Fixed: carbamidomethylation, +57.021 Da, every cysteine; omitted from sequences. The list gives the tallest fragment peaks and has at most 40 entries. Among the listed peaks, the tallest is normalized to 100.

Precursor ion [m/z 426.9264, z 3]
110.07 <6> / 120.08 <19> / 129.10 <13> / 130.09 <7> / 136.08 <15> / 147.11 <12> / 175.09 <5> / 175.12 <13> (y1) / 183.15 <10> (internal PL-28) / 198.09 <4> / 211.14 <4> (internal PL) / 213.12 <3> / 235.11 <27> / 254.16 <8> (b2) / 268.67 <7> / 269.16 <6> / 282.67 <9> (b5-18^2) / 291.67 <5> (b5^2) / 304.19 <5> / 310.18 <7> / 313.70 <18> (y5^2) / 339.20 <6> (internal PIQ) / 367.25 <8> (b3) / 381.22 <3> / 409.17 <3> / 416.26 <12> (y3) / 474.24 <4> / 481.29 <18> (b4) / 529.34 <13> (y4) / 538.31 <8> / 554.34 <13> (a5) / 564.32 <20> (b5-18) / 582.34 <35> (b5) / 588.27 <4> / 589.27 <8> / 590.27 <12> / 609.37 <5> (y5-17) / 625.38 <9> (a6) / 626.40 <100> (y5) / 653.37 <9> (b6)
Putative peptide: RPLNTAPIQLR
Estimated confidence: 99%
Next best: none
Theoretical neutral mass: 1277.7568 Da | Mass error: +0.4 ppm | Backbone bonds with an ion: 8 of 10 | From protein: Advanced glycosylation end product-specific receptor (Ager, Q62151) | Protein positions: 216-226 | Taxon: Mus musculus | Order taken from the database: R1-P2, Q9-L10

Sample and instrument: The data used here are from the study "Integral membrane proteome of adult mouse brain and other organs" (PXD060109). The sample was sourced from Mus musculus. Experimental condition: genotype: wild type; material: lung; extract: integral membrane fraction (carbonate-extracted); time: adult. The enzyme used for digestion was trypsin.